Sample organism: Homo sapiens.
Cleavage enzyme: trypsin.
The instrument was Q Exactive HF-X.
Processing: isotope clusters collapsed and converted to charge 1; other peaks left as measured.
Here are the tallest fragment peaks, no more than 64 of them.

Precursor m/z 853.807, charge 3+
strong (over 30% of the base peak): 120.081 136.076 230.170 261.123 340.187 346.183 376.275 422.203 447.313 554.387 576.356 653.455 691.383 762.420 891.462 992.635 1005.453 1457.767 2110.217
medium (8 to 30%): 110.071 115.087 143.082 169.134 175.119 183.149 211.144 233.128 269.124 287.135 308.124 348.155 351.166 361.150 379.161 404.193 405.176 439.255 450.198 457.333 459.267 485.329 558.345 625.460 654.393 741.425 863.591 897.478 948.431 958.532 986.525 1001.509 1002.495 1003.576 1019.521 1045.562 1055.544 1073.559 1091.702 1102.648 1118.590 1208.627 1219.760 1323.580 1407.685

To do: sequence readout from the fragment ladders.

Neutral mass 2558.399 Da (precursor m/z 853.807, 3+).

y-ion ladder, read starting at the C-terminus, from H2O plus a proton (19.018):
y1 376.275: +357.257 = K(+229.16)
y2 447.313: +71.038 = A
y3 576.356: +129.043 = E
y4 691.383: +115.027 = D
y5 762.420: +71.037 = A
y6 891.462: +129.042 = E
y7 1019.521: +128.059 = Q
y8 1118.590: +99.069 = V
y? 1457.767: +339.177 = an unresolved gap
y? 2110.217: +652.450 = an unresolved gap
MH+ exceeds the last y ion by 449.19, corresponding to an unresolved gap

The b-ion series, read from the N-terminus, with a start of 1.007 (one proton):
b2 143.082: +142.075 = possibly A + A
b4 287.135: +144.053 = a gap, perhaps G + S
b5 450.198: +163.063 = Y
b? 1003.576: +553.378 = an unresolved gap
b? 1102.648: +99.072 = V

From these steps alone: [142.075][144.053]Y[553.378]V[339.177]VQEADEAK(+229.16).

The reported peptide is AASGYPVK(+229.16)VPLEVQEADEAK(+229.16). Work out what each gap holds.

AA weighs 142.074, for the gap of 142.075.
SG weighs 144.053, for the gap of 144.053.
PVK(+229.16) weighs 553.379, for the gap of 553.378.
PLE weighs 339.179, for the gap of 339.177.
Calculated mass 2558.400 Da; observed 2558.399 Da.

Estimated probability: 99%
Peak assignments:
m/z 554.387: PVK(+229.16) internal
m/z 653.455: PVK(+229.16)V internal
m/z 136.076: immonium Y
m/z 230.170: tag ion
m/z 447.313: y2
m/z 762.420: y5
m/z 576.356: y3
m/z 376.275: y1
m/z 691.383: y4
m/z 2110.217: y15
m/z 1457.767: y11
m/z 340.187: PLE internal
m/z 891.462: y6
m/z 422.203: a5
m/z 261.123: YP internal
m/z 1003.576: b8
m/z 1102.648: b9
m/z 269.124: b4-H2O
m/z 1019.521: y7
m/z 211.144: PL internal
m/z 183.149: PL-CO internal
m/z 1118.590: y8
m/z 439.255: VPLE internal
m/z 308.124: SGY internal
m/z 1002.495: y7-NH3
m/z 379.161: ASGY internal
m/z 143.082: b2
m/z 233.128: YP-CO internal
m/z 450.198: b5
m/z 287.135: b4
m/z 457.333: VK(+229.16) internal
m/z 405.176: SGYP internal
m/z 115.087: a2
m/z 863.591: PVK(+229.16)VPL internal
m/z 558.345: y3-H2O
m/z 1001.509: y7-H2O